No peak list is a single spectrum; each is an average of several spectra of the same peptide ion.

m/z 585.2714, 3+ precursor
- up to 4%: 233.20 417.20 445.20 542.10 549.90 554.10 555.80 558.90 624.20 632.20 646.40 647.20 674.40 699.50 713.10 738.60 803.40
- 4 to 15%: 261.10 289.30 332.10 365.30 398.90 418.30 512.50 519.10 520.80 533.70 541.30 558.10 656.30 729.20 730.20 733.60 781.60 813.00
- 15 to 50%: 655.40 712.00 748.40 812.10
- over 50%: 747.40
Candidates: {"MEAINESLHPPMDNR": "99%"}
Theoretical neutral mass: 1752.7923 Da
Matched intensity: 62%
Cleavages seen: 7 of 14
Protein match: Arabinose operon regulatory protein (araC, P0A9E0)
Taxon: Escherichia coli
Order taken from the database: N5-E6, S7-H9, P11-R15
Peak identities: {"747.40": "y13^2", "655.40": "y11^2", "712.00": "y12^2", "812.10": "y14^2", "729.20": "y6", "781.60": "b14-18^2", "332.10": "b3", "261.10": "b2", "533.70": "y9^2", "730.20": "y6+i", "632.20": "y5", "445.20": "b4"}

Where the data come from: organism=Escherichia coli. Spectra were acquired by CID fragmentation. The fragment scans are low resolution (about ±0.5 m/z).